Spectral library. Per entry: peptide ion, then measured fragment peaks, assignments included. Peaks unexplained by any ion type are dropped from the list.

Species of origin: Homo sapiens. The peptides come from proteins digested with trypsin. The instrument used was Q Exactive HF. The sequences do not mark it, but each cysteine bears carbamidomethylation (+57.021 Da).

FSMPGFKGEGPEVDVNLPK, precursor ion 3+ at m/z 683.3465
<peaks>
120.081 = 100.0 <immonium F>
127.087 = 4.5 <PG-CO internal>
129.103 = 41.5 <y1-H2O>
130.087 = 4.2 <y1-NH3>
147.114 = 12.9 <y1>
155.082 = 21.0 <PG internal>
207.114 = 40.6 <a2>
217.099 = 22.3 <b2-H2O>
226.156 = 13.1 <y2-H2O>
235.109 = 43.0 <b2>
244.167 = 80.4 <y2>
276.172 = 6.9 <FK internal>
302.152 = 14.3 <PGF internal>
329.148 = 7.1 <DVN internal>
348.140 = 11.4 <b3-H2O>
357.253 = 8.8 <y3>
430.248 = 13.0 <PGFK internal>
471.297 = 8.2 <y4>
487.271 = 5.3 <PGFKG internal>
505.783 = 4.8 <y9^2>
561.634 = 6.0 <y16^3>
570.368 = 12.0 <y5>
616.312 = 12.0 <PGFKGE internal>
685.393 = 17.5 <y6>
691.374 = 10.4 <y13^2>
764.910 = 4.2 <y14^2>
784.463 = 13.0 <y7>
793.420 = 9.3 <y15^2>
832.940 = 5.5 <y16-H2O^2>
833.438 = 6.4 <y16-NH3^2>
841.946 = 57.7 <y16^2>
907.467 = 5.7 <y17^2>
913.513 = 9.3 <y8>
1010.550 = 10.2 <y9>
1067.580 = 18.6 <y10>
1196.625 = 5.2 <y11>
1253.645 = 25.8 <y12>
1381.748 = 4.4 <y13>
</peaks>
Conf.: 99%

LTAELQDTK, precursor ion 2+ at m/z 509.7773
<peaks>
129.103 = 100.0 <y1-H2O>
130.087 = 20.3 <y1-NH3>
147.114 = 30.5 <y1>
187.145 = 35.8 <a2>
197.130 = 24.0 <b2-H2O>
215.140 = 23.1 <b2>
248.163 = 17.5 <y2>
268.169 = 6.9 <b3-H2O>
357.180 = 8.0 <LQD internal>
363.189 = 12.6 <y3>
371.191 = 10.3 <ELQ internal>
474.225 = 5.7 <y4-NH3>
491.247 = 11.6 <y4>
604.337 = 18.4 <y5>
733.381 = 18.2 <y6>
804.414 = 38.7 <y7>
905.463 = 19.9 <y8>
</peaks>
Conf.: 99%